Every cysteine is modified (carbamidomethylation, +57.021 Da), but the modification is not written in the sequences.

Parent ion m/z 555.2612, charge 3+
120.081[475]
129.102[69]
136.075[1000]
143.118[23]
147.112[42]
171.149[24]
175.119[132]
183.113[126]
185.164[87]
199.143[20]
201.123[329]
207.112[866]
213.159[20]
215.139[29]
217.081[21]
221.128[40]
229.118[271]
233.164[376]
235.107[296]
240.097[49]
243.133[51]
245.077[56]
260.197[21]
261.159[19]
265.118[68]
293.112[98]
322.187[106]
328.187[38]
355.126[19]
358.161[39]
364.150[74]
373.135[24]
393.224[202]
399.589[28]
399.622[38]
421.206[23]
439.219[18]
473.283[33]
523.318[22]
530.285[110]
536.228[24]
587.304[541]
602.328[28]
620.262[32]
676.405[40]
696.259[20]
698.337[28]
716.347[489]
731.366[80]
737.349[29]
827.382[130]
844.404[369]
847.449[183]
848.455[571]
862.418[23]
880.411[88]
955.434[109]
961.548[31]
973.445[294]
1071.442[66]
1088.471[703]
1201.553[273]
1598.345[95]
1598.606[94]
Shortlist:
1) AYEVLDEQEGHAFR: 99%
Calculated monoisotopic mass: 1662.7638 Da | Matched intensity: 76% | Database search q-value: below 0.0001 | Precursor neutral mass: 1662.762 Da
Ions assigned: 120.081: imm F | 136.075: imm Y | 175.119: y1 | 185.164: VL-CO internal | 201.123: EV-CO internal | 207.112: a2 | 213.159: VL internal | 217.081: DE-CO internal | 229.118: EV internal | 235.107: b2 | 245.077: DE internal | 265.118: YE-CO internal | 293.112: YE internal | 322.187: y2 | 328.187: VLD internal | 355.126: DEQ-H2O internal | 358.161: LDE internal | 364.150: b3 | 373.135: DEQ internal | 393.224: y3 | 530.285: y4 | 536.228: y9-NH3++ | 587.304: y5 | 698.337: y6-H2O | 716.347: y6 | 827.382: y7-NH3 | 844.404: y7 | 955.434: y8-H2O | 973.445: y8 | 1071.442: y9-NH3 | 1088.471: y9 | 1201.553: y10

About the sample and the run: Source organism: Schistosoma mansoni. Sample conditions: material: esophageal fragment of adult worm; time: adult, 45 days after mouse infection. The protease used was trypsin. Mass spectrometer used: Q Exactive HF.